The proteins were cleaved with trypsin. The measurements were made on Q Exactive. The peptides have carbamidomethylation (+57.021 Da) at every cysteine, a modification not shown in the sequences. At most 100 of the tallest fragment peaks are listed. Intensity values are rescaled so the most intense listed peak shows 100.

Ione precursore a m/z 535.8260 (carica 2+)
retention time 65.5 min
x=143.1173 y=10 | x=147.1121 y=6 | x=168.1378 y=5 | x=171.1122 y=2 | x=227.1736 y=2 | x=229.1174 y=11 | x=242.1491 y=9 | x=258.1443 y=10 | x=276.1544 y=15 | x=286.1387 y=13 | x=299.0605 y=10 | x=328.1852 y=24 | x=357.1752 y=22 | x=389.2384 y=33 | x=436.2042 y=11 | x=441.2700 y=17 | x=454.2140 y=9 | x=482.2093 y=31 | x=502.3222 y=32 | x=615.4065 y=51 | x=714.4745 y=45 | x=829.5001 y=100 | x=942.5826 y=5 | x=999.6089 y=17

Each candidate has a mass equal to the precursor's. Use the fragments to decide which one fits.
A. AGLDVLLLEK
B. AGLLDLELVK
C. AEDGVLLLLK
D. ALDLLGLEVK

A fits best. b and y ions matched to peaks: 11 for A, 5 for B, 2 for C and 2 for D.

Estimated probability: 0.99
Explained peaks:
143.1173,int GL-CO
147.1121,y1
171.1122,int GL
227.1736,int LL
229.1174,int LD
242.1491,b3
258.1443,y2-H2O
276.1544,y2
286.1387,int GLD
328.1852,int LDV
357.1752,b4
389.2384,y3
441.2700,int LDVL
502.3222,y4
615.4065,y5
714.4745,y6
829.5001,y7
942.5826,y8
999.6089,y9